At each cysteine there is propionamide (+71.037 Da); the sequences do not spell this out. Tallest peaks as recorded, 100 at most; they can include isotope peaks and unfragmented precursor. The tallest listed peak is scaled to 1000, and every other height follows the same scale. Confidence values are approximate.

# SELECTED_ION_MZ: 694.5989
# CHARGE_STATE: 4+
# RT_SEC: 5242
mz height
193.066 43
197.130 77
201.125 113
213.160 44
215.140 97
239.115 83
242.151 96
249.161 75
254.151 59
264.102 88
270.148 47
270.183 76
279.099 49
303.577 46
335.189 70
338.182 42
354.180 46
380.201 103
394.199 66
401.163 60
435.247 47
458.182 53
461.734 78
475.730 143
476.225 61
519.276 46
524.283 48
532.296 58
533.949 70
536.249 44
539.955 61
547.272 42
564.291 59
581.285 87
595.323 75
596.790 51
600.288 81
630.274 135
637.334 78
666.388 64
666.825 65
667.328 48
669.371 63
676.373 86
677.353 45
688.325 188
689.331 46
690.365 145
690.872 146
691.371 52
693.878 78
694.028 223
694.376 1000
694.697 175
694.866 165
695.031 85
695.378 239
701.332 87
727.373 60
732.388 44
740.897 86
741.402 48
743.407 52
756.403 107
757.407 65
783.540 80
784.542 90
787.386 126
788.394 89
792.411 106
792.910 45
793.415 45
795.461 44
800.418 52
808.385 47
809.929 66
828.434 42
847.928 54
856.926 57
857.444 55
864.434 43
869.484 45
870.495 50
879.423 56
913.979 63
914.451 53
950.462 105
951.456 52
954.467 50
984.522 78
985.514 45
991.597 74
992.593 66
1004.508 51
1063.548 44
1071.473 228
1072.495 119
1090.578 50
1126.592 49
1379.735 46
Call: ALNDHHVYLEGTLLKPNMVTAGHAC [confident]
Modified residues: only the fixed ones
Monoisotopic mass: 2774.3632 Da
Precursor error: +1.2 ppm
Matched intensity: 24%
Bond coverage: 13 of 24
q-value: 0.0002
Protein match: Fructose-bisphosphate aldolase B (ALDOB, Q3T0S5)
Protein's organism: Bos taurus
Precursor neutral mass: 2774.366 Da
Order not fixed by the main ion series: A1-L2, N3-H6, G11-L14, P16-V19, T20-A21
Marked peaks:
193.066	y1
264.102	y2
394.199	b7^2+
401.163	y3
458.182	y4
475.730	b8^2+
536.249	y10^2+
596.790	b10^2+
600.288	y11^2+
630.274	y6
666.825	b12-H2O^2+
667.328	b12-H2O^2+ iso1
688.325	b6
689.331	b6 iso1
787.386	b7
788.394	b7 iso1
792.411	y15^2+
792.910	y15^2+ iso1
793.415	y15^2+ iso2
847.928	y16-H2O^2+
856.926	y16^2+
864.434	y23^3+
950.462	b8
1063.548	b9
1071.473	y10

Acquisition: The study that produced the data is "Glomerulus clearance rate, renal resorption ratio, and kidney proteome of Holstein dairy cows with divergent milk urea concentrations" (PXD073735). The sample analysed here came from Bos taurus. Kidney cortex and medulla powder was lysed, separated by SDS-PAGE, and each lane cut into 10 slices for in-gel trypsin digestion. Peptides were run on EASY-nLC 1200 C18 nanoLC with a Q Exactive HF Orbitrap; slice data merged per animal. Sample details: strain: German Holstein; material: kidney cortex and medulla; medium: total mixed ration, 15% crude protein. Proteins were subjected to digestion with trypsin. Instrument used: Q Exactive HF.